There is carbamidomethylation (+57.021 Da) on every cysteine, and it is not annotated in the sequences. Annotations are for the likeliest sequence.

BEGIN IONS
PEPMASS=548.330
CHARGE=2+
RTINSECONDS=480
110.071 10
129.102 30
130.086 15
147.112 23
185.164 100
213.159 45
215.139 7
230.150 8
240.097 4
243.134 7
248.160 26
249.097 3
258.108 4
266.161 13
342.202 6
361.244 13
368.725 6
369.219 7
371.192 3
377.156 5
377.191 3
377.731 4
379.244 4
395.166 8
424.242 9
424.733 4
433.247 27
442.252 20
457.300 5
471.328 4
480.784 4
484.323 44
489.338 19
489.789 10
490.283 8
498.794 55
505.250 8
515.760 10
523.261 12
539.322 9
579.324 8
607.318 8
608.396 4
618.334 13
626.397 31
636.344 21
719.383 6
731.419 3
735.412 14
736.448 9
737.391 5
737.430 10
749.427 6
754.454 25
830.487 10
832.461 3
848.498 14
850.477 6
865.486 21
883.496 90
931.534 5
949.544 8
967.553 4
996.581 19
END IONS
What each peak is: y1 +K 147.112 | y2 +T 248.160 | y3 +L 361.244 | y4 +K 489.338 | y5 +H 626.397 | y6 +Q 754.454 | y6^2+ 377.731 | y7 +E 883.496 | y7^2+ 442.252 | y8 +L 996.581 | y8^2+ 498.794 | b2 +VL 213.159 | b3 +E 342.202 | b5 +QH 607.318 | b6 +K 735.412 | b7 +L 848.498 | b8 +T 949.544 | y1-H2O 129.102 | y1-NH3 130.086 | y2-H2O 230.150 | y4-H2O 471.328 | y6-H2O 736.448 | y6-NH3 737.430 | y6-H2O^2+ 368.725 | y6-NH3^2+ 369.219 | y7-H2O 865.486 | y7-H2O^2+ 433.247 | y8-H2O^2+ 489.789 | y8-NH3^2+ 490.283 | b7-H2O 830.487 | b8-H2O 931.534 | a2 185.164 | a5 579.324 | p-H2O^2+ 539.322 | internal LT 215.139 | internal EQ-H2O 240.097 | internal LE 243.134 | internal EQ 258.108 | internal HK 266.161 | internal LEQ 371.192 | internal EQH-H2O 377.156 | internal HKL 379.244 | internal EQH 395.166 | internal EQHK 523.261 | imm. H 110.071
Likeliest peptide: VLEQHKLTK [99%]
Theoretical neutral mass: 1094.6448 Da | Backbone bonds with an ion: 8 of 8 | Neutral mass: 1094.645 Da | Stretches of unproven order: none

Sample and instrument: Source organism: Homo sapiens. Sample details: material: right atrium biopsy; clinical group: mitral valve regurgitation; fraction: 11. Protease for the digest: trypsin. Instrument = Q Exactive; fragmentation = HCD.